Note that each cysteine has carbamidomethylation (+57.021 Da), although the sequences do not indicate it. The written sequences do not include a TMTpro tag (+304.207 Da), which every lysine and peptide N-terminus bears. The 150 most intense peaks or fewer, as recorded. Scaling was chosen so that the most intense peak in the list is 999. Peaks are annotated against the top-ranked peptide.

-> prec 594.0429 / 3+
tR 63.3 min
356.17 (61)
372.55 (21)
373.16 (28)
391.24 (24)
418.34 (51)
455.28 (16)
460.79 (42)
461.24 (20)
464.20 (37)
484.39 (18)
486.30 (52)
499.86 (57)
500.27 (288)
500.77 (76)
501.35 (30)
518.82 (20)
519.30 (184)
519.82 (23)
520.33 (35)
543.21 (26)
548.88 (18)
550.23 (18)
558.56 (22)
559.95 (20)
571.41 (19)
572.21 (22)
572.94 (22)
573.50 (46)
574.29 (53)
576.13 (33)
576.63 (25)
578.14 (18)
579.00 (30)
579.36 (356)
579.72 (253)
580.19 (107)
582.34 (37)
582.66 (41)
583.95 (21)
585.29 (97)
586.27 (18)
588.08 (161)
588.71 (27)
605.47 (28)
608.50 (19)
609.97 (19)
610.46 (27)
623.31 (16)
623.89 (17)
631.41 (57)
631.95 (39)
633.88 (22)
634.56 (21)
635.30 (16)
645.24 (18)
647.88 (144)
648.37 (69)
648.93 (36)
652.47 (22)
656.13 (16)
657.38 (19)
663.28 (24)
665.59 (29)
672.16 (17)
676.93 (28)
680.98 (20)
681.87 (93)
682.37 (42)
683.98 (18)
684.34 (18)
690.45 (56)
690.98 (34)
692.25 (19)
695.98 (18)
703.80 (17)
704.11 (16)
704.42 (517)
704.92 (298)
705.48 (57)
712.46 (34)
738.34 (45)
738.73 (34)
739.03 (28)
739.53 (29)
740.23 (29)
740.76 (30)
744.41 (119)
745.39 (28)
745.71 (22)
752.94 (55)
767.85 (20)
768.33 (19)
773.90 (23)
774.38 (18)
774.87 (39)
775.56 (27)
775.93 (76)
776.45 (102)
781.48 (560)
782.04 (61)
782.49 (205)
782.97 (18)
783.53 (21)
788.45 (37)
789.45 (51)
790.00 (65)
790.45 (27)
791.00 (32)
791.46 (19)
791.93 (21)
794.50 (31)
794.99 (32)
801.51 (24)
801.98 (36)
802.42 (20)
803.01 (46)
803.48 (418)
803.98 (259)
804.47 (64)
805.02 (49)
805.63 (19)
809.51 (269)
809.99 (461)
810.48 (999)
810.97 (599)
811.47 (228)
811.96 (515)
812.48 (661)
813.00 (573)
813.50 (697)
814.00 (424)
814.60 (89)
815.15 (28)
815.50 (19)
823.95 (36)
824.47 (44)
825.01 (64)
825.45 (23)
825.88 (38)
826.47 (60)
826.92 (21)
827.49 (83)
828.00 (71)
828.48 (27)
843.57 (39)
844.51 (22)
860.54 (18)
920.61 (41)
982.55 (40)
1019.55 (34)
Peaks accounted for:
| m/z | ion |
|---|---|
| 373.16 | y3 +PTR |
| 486.30 | y4 +L |
| 585.29 | y5 +V |
| 781.48 | y7 +PV |
| 681.87 | y12 2+ |
| 418.34 | b1 +L |
| 519.30 | b2 +T |
| 744.41 | b4 +PQ |
| 843.57 | b5 +V |
| 500.27 | b6 2+ +R |
| 647.88 | b9 2+ +PVV |
| 704.42 | b10 2+ +L |
| 803.48 | b12 2+ +PT |
| 588.08 | p-H2O 3+ |
| 586.27 | y5 isotope |
| 745.39 | b4 isotope |
| 844.51 | b5 isotope |
Candidate peptides: {"LTPQVRPVVLPTR": 0.99}
Modifications: only the fixed ones
Formula: C75[13C]7H143N21[15N]2O20
Theoretical neutral mass: 1779.1055 Da
Error: +0.8 ppm
Matched intensity: 21%
Cleavages seen: 9 of 12
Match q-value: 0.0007
Protein's organism: Macaca mulatta
Observed mass: 1779.107 Da
Order not shown by the fragments: P3-Q4, P7-V8, P11-T12

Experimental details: Sample species: Macaca mulatta. Enzyme: trypsin. The mass spectrometer was Orbitrap Fusion. Fragment tolerance: 0.5 m/z.